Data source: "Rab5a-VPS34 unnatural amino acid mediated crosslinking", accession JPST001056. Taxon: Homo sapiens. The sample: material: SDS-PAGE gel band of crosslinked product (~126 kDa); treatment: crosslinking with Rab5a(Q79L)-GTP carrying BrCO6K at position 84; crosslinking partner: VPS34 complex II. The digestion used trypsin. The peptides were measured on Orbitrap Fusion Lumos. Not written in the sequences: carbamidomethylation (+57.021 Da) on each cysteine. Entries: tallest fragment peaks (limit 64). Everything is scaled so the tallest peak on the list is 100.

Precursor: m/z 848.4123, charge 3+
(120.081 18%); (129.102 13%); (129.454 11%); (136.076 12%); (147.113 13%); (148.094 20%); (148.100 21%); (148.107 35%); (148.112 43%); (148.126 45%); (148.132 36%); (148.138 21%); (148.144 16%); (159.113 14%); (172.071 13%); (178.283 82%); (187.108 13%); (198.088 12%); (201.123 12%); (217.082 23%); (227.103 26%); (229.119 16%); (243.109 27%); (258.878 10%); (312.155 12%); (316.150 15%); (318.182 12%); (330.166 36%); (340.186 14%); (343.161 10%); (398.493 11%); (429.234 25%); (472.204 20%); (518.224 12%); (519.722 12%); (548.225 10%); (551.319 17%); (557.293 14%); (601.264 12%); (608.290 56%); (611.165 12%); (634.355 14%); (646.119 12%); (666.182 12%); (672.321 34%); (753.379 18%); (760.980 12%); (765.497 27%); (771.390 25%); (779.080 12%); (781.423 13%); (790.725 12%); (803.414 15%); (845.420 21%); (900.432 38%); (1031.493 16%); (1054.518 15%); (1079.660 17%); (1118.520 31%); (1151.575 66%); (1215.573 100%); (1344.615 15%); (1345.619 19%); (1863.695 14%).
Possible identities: {"TDLVQDVEISVEPSDAFM[Oxidation]FSGLK": "very high"}
Molecular formula: C112H175N25O40S
Theoretical neutral mass: 2542.2149 Da
Error: +0.1 ppm
Bonds covered: 15 of 22
Stretches of unproven order: T1-D2, I9-V11, D15-A16, F17-M18, F19-S20, G21-L22
Fragment annotation: 120.081 -> immonium F, 129.102 -> y1-H2O, 147.113 -> y1, 159.113 -> y3++, 217.082 -> b2, 312.155 -> b3-H2O, 316.150 -> int(SVE), 330.166 -> b3, 343.161 -> int(VQD), 429.234 -> b4, 472.204 -> int(QDVE), 518.224 -> int(PSDAF), 551.319 -> y5, 557.293 -> b5, 608.290 -> y11++, 634.355 -> y6-CH4SO, 672.321 -> b6, 753.379 -> b7-H2O, 771.390 -> b7, 781.423 -> y7-CH4SO, 845.420 -> y7, 900.432 -> b8, 1031.493 -> y9, 1054.518 -> y10-CH4SO, 1118.520 -> y10, 1151.575 -> y11-CH4SO, 1215.573 -> y11, 1344.615 -> y12, 1345.619 -> y12 13C